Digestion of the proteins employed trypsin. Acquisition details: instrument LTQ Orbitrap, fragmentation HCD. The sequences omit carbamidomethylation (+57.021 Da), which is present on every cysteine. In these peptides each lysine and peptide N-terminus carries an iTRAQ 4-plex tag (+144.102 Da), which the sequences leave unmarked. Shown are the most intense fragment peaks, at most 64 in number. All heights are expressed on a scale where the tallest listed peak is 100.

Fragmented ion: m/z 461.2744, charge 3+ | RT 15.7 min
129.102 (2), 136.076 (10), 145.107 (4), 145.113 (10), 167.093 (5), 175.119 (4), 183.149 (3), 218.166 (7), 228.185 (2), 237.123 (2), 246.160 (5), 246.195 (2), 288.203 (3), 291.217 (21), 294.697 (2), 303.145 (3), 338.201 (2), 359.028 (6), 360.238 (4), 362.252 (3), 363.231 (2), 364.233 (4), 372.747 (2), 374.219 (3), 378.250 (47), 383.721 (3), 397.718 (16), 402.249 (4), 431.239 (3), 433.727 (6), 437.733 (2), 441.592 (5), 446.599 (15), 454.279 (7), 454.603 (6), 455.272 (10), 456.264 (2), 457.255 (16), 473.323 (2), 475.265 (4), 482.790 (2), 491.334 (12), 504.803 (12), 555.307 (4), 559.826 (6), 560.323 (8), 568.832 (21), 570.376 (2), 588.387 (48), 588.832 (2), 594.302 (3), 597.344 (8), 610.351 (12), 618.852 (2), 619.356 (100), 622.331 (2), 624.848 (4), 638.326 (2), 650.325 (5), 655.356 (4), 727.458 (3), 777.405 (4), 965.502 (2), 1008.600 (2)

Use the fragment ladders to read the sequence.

At charge 3+, a precursor m/z of 461.2744 gives a neutral mass of 1380.801 Da.

We read the y series from the C-terminus, starting from water plus a proton (19.018):
y1 291.217: +272.199 = K(+144.10)
y2 378.250: +87.033 = S
y3 491.334: +113.084 = L/I
y4 588.387: +97.053 = P
y? 1008.600: +420.213 = a gap of unknown composition
Subtracting the last y ion from MH+: 373.21 = a mass that would fit Q + T, after taking off the terminal +144.10

b series read N-terminus first; origin at a proton (1.007):
b1 246.160: +245.153 = T with the terminal +144.10
b2 374.219: +128.059 = Q
b3 475.265: +101.046 = T
b4 638.326: +163.061 = Y

From b 638.326, y 588.387 and the neutral mass: 156.10 = R

Match = TQTYRPLSK, mass (calc.) = 1380.797 Da. Telling L from I takes more than these masses.

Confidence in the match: 0.99
Marked peaks: 136.076: Y immonium | 218.166: a1 | 246.160: b1 | 291.217: y1 | 294.697: y4++ | 360.238: y2-H2O | 364.233: y5-NH3++ | 372.747: y5++ | 374.219: b2 | 378.250: y2 | 397.718: b5++ | 437.733: b6-NH3++ | 454.279: y6++ | 455.272: precursor-H2O+++ | 457.255: b3-H2O | 473.323: y3-H2O | 475.265: b3 | 491.334: y3 | 504.803: y7++ | 559.826: y8-H2O++ | 560.323: y8-NH3++ | 568.832: y8++ | 570.376: y4-H2O | 588.387: y4 | 638.326: b4 | 727.458: y5-NH3 | 777.405: b5-NH3 | 1008.600: y7